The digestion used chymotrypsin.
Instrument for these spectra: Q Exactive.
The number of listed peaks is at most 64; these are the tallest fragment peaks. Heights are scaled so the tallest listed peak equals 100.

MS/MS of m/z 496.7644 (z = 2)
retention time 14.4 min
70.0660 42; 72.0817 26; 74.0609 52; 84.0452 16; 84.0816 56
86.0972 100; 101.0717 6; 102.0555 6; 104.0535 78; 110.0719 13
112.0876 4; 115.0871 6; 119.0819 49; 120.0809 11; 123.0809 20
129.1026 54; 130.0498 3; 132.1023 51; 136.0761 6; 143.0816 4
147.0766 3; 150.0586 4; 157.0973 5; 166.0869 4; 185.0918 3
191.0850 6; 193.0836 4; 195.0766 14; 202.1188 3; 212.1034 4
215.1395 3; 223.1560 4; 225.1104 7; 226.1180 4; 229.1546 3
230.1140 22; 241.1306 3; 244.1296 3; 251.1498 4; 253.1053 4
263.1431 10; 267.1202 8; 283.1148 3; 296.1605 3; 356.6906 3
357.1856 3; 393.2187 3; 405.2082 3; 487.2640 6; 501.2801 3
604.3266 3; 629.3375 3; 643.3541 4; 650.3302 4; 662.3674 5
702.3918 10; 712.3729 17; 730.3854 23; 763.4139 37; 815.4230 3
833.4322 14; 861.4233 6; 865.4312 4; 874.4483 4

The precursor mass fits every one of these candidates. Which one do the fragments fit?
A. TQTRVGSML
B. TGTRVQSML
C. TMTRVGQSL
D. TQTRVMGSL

It is A, TQTRVGSML. Matching b and y ions: 9 for A, 5 for B, 2 for C and 6 for D.

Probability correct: 99%
Fragment annotation: {"72.0817": "Imm-V", "74.0609": "a1", "84.0452": "Imm-Q-17", "86.0972": "Imm-L/I", "101.0717": "Imm-Q", "104.0535": "Imm-M", "112.0876": "Imm-R-17", "129.1026": "internal VG-28", "132.1023": "y1", "157.0973": "internal VG", "202.1188": "a2", "212.1034": "b2-18", "226.1180": "internal VGS-18", "230.1140": "b2", "244.1296": "internal VGS", "263.1431": "y2", "356.6906": "b7-18^2", "357.1856": "b7-17^2", "487.2640": "b4", "643.3541": "b6", "662.3674": "y6", "702.3918": "a7", "712.3729": "b7-18", "730.3854": "b7", "763.4139": "y7", "833.4322": "a8", "861.4233": "b8", "874.4483": "y8-17"}